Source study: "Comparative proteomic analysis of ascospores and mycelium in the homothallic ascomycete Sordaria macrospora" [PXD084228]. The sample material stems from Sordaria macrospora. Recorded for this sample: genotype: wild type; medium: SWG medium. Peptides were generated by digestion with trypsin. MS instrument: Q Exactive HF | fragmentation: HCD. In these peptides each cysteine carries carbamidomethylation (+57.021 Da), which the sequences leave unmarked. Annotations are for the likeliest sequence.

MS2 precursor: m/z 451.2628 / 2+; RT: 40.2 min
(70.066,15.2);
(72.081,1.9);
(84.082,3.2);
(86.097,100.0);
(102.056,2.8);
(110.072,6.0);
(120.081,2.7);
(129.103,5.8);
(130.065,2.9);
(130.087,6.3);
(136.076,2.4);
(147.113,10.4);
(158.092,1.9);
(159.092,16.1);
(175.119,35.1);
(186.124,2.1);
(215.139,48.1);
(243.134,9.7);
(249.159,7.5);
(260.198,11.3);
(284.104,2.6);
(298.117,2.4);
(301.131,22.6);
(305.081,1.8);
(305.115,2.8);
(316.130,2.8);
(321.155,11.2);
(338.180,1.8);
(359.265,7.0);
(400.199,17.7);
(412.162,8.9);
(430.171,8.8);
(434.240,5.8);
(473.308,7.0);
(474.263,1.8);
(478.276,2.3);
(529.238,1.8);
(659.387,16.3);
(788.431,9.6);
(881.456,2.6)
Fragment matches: 147.11 -> y1 +K, 260.20 -> y2 +L, 359.27 -> y3 +V, 473.31 -> y4 +N, 659.39 -> y5 +W, 788.43 -> y6 +E, 243.13 -> b2 +LE, 129.10 -> y1-H2O, 130.09 -> y1-NH3, 215.14 -> a2, 298.12 -> int(EW-H2O), 301.13 -> int(WN), 316.13 -> int(EW), 400.20 -> int(WNV), 412.16 -> int(EWN-H2O), 430.17 -> int(EWN), 529.24 -> int(EWNV), 72.08 -> imm V, 84.08 -> imm K-NH3, 86.10 -> imm L/I, 102.06 -> imm E, 159.09 -> imm W
Rank 1: LEWNVLK (very high)
Chemical formula: C43H68N10O11
Theoretical neutral mass: 900.5069 Da
Error: +4.6 ppm
Intensity explained: 75%
Cleavages seen: 6 of 6
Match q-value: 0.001
Protein's organism: Sordaria macrospora
Order not fixed by the main ion series: none